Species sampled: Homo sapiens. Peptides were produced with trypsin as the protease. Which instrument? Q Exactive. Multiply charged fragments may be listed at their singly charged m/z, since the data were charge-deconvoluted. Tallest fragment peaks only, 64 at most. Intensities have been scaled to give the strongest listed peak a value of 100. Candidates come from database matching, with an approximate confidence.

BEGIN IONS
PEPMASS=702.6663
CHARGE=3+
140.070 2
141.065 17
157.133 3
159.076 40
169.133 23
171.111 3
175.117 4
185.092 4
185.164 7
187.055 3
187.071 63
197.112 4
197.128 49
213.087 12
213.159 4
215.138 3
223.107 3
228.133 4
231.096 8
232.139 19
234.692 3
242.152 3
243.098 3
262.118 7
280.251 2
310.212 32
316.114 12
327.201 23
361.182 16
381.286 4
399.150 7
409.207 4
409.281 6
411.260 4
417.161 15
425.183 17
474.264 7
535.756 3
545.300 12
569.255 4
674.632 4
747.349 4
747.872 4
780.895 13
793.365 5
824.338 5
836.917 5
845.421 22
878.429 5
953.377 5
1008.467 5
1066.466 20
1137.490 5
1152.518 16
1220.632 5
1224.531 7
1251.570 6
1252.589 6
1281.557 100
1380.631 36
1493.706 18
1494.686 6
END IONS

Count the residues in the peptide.
18 residues long.

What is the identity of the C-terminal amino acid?
It is arginine (R).

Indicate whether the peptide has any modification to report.
Yes, the peptide has glutathionylation on C13.

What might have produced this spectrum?
  GEETPVIVGSALC(gsh)ALEGR - 90%

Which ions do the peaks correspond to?
m/z 1281.557: y(10)
m/z 187.071: b(2)
m/z 197.128: int(PV)
m/z 159.076: a(2)
m/z 1380.631: y(11)
m/z 310.212: int(PVI)
m/z 169.133: int(PV-CO)
m/z 845.421: y(14)^2
m/z 1066.466: y(7)
m/z 232.139: y(2)
m/z 1493.706: y(12)
m/z 361.182: y(3)
m/z 417.161: b(4)
m/z 213.087: int(ET-H2O)
m/z 316.114: b(3)
m/z 545.300: y(5)
m/z 231.096: int(ET)
m/z 399.150: b(4)-H2O
m/z 1224.531: y(9)
m/z 474.264: y(4)
m/z 185.164: int(VI-CO)
m/z 409.281: int(PVIV)
m/z 953.377: y(6)
m/z 1137.490: y(8)
m/z 836.917: y(14)-NH3^2
m/z 747.349: y(12)^2
m/z 213.159: int(VI)
m/z 569.255: y(8)^2
m/z 175.117: y(1)
m/z 411.260: int(TPVI)

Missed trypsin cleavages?
Missed cleavages: none.

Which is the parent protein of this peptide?
Elongation factor Tu, mitochondrial (TUFM, P49411), residues 213 to 230.

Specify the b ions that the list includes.
b2, b3 and b4.

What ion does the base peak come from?
The ion y(10) gives the peak at m/z 1281.557; it corresponds to the last 10 residues (GSALCALEGR), charge 1+.